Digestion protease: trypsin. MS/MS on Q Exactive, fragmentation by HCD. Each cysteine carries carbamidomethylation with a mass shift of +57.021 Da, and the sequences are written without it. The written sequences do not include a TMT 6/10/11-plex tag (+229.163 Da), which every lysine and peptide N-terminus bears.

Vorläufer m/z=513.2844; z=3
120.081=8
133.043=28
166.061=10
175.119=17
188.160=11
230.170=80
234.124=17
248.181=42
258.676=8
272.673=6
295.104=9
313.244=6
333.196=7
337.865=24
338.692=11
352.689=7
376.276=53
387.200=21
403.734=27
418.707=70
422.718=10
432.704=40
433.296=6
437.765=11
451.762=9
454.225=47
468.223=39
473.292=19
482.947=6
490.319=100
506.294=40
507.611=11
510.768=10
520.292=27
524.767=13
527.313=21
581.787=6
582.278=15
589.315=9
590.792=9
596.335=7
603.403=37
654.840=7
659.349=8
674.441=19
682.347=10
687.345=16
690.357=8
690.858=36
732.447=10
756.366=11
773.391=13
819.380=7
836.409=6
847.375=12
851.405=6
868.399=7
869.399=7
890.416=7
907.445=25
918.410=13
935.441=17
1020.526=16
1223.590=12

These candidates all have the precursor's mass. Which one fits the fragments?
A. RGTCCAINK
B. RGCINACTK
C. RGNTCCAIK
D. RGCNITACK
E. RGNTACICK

Result: A, RGTCCAINK. Matching the b and y ions to the spectrum gives 11 for A, 2 for B, 2 for C, 2 for D and 2 for E.

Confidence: 0.99
Fragment matches:
* 490.32 = y2
* 230.17 = intact tag
* 376.28 = y1
* 432.70 = b5 2+
* 468.22 = b6 2+
* 603.40 = y3
* 133.04 = imm(C(cam))
* 907.45 = a6
* 527.31 = b3-NH3
* 473.29 = y2-NH3
* 674.44 = y4
* 935.44 = b6
* 687.35 = b4-NH3
* 918.41 = b6-NH3
* 524.77 = b7 2+
* 847.38 = b5-NH3
* 507.61 = prec-NH3 3+
* 352.69 = b4 2+
* 581.79 = b8 2+
* 272.67 = b3 2+